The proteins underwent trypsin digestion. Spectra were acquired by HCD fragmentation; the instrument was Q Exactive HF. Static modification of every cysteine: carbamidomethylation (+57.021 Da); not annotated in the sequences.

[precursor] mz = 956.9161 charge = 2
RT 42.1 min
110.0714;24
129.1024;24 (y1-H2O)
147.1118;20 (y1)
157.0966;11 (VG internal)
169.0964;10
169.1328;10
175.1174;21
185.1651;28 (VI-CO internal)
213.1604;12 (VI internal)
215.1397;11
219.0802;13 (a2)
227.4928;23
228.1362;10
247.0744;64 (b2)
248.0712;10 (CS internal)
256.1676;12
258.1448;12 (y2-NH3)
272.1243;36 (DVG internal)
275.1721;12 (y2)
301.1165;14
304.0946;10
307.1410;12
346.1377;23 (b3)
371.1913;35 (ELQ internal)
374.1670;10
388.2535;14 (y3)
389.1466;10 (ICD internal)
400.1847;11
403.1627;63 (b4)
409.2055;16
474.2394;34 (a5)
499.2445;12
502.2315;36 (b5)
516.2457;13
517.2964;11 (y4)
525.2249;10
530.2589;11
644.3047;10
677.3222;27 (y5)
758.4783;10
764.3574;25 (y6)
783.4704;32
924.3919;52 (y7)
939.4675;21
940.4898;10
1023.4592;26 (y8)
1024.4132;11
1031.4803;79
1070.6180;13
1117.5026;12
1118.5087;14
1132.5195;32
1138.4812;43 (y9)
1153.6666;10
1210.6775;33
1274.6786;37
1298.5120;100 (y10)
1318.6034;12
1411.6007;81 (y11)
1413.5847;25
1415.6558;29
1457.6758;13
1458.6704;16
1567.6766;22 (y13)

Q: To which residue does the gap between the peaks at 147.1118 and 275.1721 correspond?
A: Taking the difference yields 128.0603, in agreement with glutamine (Q), residue mass 128.0586.

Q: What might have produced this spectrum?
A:
1. MDVGVICDVCSCELQK - 99%

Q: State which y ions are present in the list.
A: y1, y2, y3, y4, y5, y6, y7, y8, y9, y10, y11 and y13.

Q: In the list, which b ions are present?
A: b2, b3, b4 and b5.